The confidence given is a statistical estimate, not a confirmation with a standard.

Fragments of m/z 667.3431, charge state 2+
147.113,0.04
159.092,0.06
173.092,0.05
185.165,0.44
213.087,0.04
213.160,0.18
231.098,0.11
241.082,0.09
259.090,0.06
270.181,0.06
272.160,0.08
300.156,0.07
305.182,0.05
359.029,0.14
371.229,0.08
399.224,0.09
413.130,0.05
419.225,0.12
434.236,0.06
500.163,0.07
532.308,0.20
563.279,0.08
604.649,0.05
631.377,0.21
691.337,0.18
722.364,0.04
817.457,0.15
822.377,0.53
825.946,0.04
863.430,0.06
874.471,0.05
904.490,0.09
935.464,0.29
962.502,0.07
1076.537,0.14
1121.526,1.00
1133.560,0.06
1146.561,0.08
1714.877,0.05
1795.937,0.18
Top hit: LVGEIMQETGTR
P(correct): 99%
Modifications: none | Calculated mass: 1332.6708 Da | Precursor mass error: +0.7 ppm | Explained intensity: 58% | Bonds covered: 7 of 11 | Species: Mus musculus | Neutral mass: 1332.672 Da
Interpreted peaks:
y4	434.236
y5 +E	563.279
y6 +Q	691.337
y7 +M	822.377
y8 +I	935.464
y10 +GE	1121.526
b2 +LV	213.160
b3 +G	270.181
b4 +E	399.224
a2	185.165
a4	371.229
int ET-H2O	213.087
int ET	231.098
int GEI	300.156

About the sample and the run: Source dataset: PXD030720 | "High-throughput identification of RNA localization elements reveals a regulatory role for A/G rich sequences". The sample comes from Mus musculus. The sample: material: RNA pull-down eluate from differentiated neuronal cell lysate; extract: desthiobiotinylated RNA affinity purification. Cleavage enzyme: trypsin. What were the spectra measured on? Q Exactive HF. Charge deconvolution was applied to those fragments whose charge was readable.